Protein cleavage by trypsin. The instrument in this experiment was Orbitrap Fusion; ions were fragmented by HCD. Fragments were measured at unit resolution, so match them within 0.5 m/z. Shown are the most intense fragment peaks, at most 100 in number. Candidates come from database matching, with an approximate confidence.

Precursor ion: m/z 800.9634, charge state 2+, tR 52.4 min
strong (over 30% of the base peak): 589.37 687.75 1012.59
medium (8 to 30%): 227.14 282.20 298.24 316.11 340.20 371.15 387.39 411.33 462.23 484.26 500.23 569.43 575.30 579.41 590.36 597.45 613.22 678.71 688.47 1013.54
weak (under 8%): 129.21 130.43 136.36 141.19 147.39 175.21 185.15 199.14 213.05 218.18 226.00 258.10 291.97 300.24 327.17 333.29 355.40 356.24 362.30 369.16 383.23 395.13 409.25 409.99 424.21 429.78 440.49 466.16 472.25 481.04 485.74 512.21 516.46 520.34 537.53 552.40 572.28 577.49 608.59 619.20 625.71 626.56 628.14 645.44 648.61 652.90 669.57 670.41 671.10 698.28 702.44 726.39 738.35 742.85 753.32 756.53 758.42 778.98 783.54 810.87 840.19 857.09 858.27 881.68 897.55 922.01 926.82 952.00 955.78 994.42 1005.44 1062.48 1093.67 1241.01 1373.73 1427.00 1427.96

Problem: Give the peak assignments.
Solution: {"y1": 175.21, "y5": 589.37, "b2": 213.05, "b4": 383.23, "b5": 484.26, "b9": 897.55, "b10": 1012.59, "b14": 1427.00, "a2": 185.15, "a3": 298.24, "a4": 355.40, "y5 isotope": 590.36, "b10 isotope": 1013.54, "b14 isotope": 1427.96}

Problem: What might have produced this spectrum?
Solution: VIIGTSAVRDPAFVR (confidence 98%)

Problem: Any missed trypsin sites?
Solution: Missed cleavage count: 1; located after R9.